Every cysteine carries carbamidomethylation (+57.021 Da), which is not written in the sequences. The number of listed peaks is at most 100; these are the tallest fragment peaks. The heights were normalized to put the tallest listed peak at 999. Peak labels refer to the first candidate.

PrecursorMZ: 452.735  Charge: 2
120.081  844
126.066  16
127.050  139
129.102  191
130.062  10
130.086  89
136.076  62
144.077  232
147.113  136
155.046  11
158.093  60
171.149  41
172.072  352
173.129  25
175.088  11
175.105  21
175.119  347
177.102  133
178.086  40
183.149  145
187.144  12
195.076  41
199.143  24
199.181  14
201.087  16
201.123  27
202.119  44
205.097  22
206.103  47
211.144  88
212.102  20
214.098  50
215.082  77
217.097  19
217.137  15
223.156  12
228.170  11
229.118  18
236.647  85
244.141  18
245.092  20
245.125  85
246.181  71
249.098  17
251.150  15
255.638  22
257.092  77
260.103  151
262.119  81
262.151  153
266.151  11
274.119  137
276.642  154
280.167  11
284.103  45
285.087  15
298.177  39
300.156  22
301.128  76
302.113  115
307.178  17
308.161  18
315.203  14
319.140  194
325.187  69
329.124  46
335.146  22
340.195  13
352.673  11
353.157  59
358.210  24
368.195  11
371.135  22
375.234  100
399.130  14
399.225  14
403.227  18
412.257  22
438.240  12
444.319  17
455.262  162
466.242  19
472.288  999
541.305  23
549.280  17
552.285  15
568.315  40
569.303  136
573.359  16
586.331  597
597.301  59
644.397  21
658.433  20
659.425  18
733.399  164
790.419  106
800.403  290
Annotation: F immonium 120.081, a2 144.077, b2-NH3 155.046, y1-NH3 158.093, b2 172.072, int(LS-CO) 173.129, y1 175.119, int(GF-CO) 177.102, int(PL-CO) 183.149, int(LS) 201.123, int(GF) 205.097, int(PL) 211.144, int(NP) 212.102, y4^2 236.647, y2-H2O 244.141, y2-NH3 245.125, int(FN) 262.119, y2 262.151, int(PLS-H2O) 280.167, int(PLS) 298.177, b3-H2O 301.128, b3-NH3 302.113, b3 319.140, int(NPL) 325.187, y3-NH3 358.210, y3 375.234, y4-NH3 455.262, y4 472.288, y5-H2O 568.315, y5-NH3 569.303, y5 586.331, y6 733.399, y7 790.419
Match: NGFNPLSR
Estimated probability: 0.99
Other candidates: none found
Molecular formula: C39H61N13O12
Monoisotopic mass: 903.4563 Da
Explained intensity: 67%
Bond coverage: 7 of 7
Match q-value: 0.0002
Source protein: Large ribosomal subunit protein bL17 (rplQ, Q73PK7)
Position in protein: 5-12
Neutral mass: 903.455 Da
Order not shown by the fragments: none

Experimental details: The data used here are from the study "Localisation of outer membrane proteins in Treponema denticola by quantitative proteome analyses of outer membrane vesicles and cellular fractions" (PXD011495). Taxon: Treponema denticola ATCC 35405. Recorded for this sample: strain: ATCC 35405. The digest was prepared with trypsin. MS used: Q Exactive.